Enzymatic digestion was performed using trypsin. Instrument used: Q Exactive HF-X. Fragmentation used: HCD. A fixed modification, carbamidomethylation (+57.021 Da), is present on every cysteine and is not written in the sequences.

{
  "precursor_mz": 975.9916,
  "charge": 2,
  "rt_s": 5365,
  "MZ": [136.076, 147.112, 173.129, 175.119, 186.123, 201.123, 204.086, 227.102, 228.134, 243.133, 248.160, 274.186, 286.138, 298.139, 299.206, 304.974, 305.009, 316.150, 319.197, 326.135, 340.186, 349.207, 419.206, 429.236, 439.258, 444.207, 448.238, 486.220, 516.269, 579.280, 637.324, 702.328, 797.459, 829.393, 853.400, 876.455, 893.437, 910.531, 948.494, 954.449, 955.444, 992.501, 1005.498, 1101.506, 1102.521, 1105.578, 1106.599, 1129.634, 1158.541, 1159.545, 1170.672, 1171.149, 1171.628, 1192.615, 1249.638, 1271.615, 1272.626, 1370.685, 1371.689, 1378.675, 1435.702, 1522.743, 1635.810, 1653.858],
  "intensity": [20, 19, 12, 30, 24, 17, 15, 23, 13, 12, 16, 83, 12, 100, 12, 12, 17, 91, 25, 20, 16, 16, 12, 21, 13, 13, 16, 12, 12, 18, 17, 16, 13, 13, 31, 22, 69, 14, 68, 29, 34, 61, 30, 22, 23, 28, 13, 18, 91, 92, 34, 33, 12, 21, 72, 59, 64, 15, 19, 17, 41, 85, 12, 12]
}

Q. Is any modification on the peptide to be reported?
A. No reportable modification.

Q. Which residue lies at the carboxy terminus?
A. K, that is, lysine.

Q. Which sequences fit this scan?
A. DSIISGEGSIVSNLMEATK
Confidence: 99%

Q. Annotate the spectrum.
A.
mz,ion
147.112,y1
248.160,y2
319.197,y3
448.238,y4
579.280,y5
893.437,y8
992.501,y9
1105.578,y10
1192.615,y11
1249.638,y12
1378.675,y13
1435.702,y14
1522.743,y15
1635.810,y16
316.150,b3
429.236,b4
516.269,b5
702.328,b7
298.139,b3-18

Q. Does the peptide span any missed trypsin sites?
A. Zero missed sites.

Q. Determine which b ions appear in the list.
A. b3, b4, b5 and b7.